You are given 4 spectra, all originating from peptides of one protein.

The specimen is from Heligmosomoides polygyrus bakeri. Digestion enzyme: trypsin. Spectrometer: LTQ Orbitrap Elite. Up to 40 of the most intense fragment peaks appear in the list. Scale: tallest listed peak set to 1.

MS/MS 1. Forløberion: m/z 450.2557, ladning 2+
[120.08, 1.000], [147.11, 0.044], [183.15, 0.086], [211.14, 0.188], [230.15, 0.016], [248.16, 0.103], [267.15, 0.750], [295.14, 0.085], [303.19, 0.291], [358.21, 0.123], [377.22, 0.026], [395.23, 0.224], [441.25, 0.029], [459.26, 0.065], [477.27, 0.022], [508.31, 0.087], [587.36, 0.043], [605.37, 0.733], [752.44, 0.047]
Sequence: FFPLFTK (secure, 99%)
Fragment ions:
- y1, 147.11
- y2, 248.16
- y3, 395.23
- y4, 508.31
- y5, 605.37
- y5++, 303.19
- y6, 752.44
- b2, 295.14
- y2-H2O, 230.15
- y3-H2O, 377.22
- y5-H2O, 587.36
- a2, 267.15
- precursor-H2O++, 441.25
- int. PL-CO, 183.15
- int. PL, 211.14
- int. FPL, 358.21
- int. PLFT, 459.26
- immonium F, 120.08

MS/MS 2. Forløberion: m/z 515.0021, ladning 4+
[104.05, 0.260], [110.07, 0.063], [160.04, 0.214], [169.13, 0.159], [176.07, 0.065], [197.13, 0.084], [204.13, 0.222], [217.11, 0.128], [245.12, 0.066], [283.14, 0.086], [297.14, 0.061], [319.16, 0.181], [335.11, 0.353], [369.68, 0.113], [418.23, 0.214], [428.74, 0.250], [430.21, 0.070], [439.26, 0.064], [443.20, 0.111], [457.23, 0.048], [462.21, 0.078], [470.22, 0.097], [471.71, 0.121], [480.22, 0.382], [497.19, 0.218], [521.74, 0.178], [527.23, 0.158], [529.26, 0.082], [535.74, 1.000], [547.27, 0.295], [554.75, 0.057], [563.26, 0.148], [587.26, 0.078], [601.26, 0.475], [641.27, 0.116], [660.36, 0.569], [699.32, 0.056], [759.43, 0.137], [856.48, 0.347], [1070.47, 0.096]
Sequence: HKDEMPFGQMPVLEVDGK (secure, 99%)
Fragment ions:
- y2, 204.13
- y4, 418.23
- y5, 547.27
- y6, 660.36
- y7, 759.43
- y8, 856.48
- b5, 641.27
- b7++, 443.20
- b8++, 471.71
- b9, 1070.47
- b9++, 535.74
- b10++, 601.26
- b12++, 699.32
- y5-H2O, 529.26
- b9-NH3++, 527.23
- int. PV-CO, 169.13
- int. PV, 197.13
- int. PFGQ, 430.21
- int. PVLE, 439.26
- immonium M, 104.05
- immonium H, 110.07

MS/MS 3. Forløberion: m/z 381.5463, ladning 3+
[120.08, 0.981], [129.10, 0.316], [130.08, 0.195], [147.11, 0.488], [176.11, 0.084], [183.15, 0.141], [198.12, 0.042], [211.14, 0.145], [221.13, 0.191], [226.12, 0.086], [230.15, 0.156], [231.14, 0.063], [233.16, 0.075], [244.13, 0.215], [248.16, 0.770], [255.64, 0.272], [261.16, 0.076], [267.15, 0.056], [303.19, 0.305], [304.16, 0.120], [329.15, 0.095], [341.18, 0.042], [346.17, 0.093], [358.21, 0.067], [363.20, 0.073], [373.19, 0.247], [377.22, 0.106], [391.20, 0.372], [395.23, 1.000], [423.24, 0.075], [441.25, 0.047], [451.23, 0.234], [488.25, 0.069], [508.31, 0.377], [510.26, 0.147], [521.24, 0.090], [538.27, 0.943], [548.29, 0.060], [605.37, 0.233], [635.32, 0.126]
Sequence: DKFFPLFTK (secure, 99%)
Fragment ions:
- y1, 147.11
- y2, 248.16
- y3, 395.23
- y3++, 198.12
- y4, 508.31
- y5, 605.37
- y5++, 303.19
- b2, 244.13
- b3, 391.20
- b4, 538.27
- b5, 635.32
- y1-H2O, 129.10
- y1-NH3, 130.08
- y2-H2O, 230.15
- y3-H2O, 377.22
- y7-H2O++, 441.25
- b2-H2O, 226.12
- b3-H2O, 373.19
- b4-NH3, 521.24
- a3, 363.20
- int. PL-CO, 183.15
- int. PL, 211.14
- int. LF, 261.16
- int. FPL, 358.21
- int. KFF, 423.24
- immonium F, 120.08

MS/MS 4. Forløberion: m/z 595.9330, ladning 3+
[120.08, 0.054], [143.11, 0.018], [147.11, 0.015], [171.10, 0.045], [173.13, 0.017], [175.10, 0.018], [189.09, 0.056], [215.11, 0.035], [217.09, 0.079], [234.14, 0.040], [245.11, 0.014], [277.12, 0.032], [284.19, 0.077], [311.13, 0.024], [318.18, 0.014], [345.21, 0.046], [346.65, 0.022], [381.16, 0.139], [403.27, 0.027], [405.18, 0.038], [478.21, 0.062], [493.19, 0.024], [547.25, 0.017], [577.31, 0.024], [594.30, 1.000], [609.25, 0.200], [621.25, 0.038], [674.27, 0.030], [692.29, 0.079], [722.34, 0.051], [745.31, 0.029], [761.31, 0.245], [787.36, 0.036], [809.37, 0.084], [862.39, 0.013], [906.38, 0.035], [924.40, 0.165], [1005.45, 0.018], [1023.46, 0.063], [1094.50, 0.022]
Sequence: SEFEQAAVDSIMDESK (secure, 99%)
Fragment ions:
- y2, 234.14
- y4, 478.21
- y5, 609.25
- y6, 722.34
- y7, 809.37
- y8, 924.40
- y9, 1023.46
- y10, 1094.50
- b4, 493.19
- b5, 621.25
- b6, 692.29
- b8, 862.39
- y8-H2O, 906.38
- y9-H2O, 1005.45
- b6-H2O, 674.27
- b7-H2O, 745.31
- a2, 189.09
- int. FEQ, 405.18
- immonium F, 120.08

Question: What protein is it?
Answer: GST N-terminal domain-containing protein (HPBE_LOCUS19798, A0A183GCB3).

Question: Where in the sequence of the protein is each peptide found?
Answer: HKDEMPFGQMPVLEVDGK (47-64), SEFEQAAVDSIMDESK (86-101), DKFFPLFTK (135-143), FFPLFTK (137-143).

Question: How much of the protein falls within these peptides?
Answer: Covered: 43 of 184 residues = 23%.